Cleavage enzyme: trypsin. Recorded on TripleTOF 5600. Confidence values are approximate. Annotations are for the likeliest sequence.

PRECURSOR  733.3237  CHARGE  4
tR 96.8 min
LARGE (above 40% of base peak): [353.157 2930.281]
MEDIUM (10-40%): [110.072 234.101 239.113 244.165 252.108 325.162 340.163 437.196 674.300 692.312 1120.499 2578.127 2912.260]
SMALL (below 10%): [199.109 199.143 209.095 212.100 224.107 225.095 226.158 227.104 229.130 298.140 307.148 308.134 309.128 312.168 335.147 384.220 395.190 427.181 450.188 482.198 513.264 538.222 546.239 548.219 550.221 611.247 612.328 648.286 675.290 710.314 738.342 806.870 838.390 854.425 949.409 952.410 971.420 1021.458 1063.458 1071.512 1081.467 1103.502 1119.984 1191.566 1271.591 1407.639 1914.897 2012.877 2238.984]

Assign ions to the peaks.
y2 244.17 | y4 482.20 | y5 611.25 | y6 710.31 | y9 952.41 | y10 1081.47 | y14 2+ 738.34 | y15 2+ 806.87 | y18 2+ 971.42 | y19 2012.88 | y21 2238.98 | y21 2+ 1119.98 | y25 2578.13 | b3 252.11 | b4 353.16 | b8 692.31 | b9 2+ 395.19 | y2-H2O 226.16 | y4-H3PO4 384.22 | y5-H3PO4 513.26 | y6-H3PO4 612.33 | y9-H3PO4 854.43 | y10-H2O 1063.46 | y12-H3PO4 1191.57 | y19-H3PO4 1914.90 | b3-H2O 234.10 | b4-H2O 335.15 | b7-H2O 546.24 | b8-H2O 674.30 | b8-NH3 675.29 | a4 325.16 | prec 2930.28 | internal TP 199.11 | internal PE 227.10 | internal HT 239.11 | internal PEA 298.14 | internal PGGQ 340.16 | internal PEAE 427.18 | Imm-H 110.07

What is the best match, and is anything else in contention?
{"GGHTPGGQPEAEAEHSVAHENGAVEGT[Phospho]PK": "99%"}

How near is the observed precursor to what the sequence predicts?
Using the theoretical m/z of 733.3230, one obtains an error of +1.0 ppm.

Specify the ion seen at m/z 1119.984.
The peak at m/z 1119.984 is assigned to y21 2+, which represents the last 21 residues (PEAEAEHSVAHENGAVEGTPK), charge 2+.

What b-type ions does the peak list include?
b3, b4, b8 and b9.